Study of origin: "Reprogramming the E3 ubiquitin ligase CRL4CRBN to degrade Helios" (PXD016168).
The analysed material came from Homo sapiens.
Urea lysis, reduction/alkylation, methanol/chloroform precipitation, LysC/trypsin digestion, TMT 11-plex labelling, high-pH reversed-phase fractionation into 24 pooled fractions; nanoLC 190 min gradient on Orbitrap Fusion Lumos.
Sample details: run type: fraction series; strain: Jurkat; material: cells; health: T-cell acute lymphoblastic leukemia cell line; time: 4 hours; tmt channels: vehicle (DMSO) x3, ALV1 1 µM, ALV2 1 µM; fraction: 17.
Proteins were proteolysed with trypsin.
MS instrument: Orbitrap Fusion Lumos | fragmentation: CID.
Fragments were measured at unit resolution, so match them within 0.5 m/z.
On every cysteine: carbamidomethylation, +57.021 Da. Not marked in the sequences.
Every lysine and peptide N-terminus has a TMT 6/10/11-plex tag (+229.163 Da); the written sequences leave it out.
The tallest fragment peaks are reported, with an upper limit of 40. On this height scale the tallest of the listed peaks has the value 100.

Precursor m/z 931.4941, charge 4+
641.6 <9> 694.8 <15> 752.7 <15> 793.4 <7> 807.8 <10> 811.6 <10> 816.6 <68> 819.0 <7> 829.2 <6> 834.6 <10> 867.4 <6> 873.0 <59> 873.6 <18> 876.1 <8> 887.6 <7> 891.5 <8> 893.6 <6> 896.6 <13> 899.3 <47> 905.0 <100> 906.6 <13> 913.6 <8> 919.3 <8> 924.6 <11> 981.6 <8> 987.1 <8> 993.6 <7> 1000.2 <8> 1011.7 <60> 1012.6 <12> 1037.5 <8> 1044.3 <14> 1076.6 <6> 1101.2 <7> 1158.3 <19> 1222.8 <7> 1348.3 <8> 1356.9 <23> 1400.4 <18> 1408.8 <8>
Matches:
1. PGPTQTLSPNGENNNDIIQDNNGTIIPFRK (90%)
Mods: only the fixed ones | Chemical formula: C155[13C]8H262N44[15N]2O53 | Calculated mass: 3721.9429 Da | Matched intensity: 63% | Protein match: Microtubule-associated protein RP/EB family member 2 (MAPRE2, Q15555) | Position in protein: 2-31 | Measured neutral mass: 3721.947 Da | Stretches of unproven order: P1-T6, P9-N10, G11-E12, D16-I18, D20-K30
Explained peaks:
752.7	y11(2+)
793.4	b6-H2O
811.6	b6
816.6	y12(2+)
834.6	y20(3+)
876.1	b15(2+)
896.6	a7
905.0	y22(3+)
906.6	b7-H2O
924.6	b7
987.1	y15(2+)
993.6	b8-H2O
1011.7	b8
1012.6	b8 M+1
1044.3	y16(2+)
1101.2	y17(2+)
1158.3	y18(2+)
1356.9	y22(2+)
1400.4	y23(2+)
1408.8	b12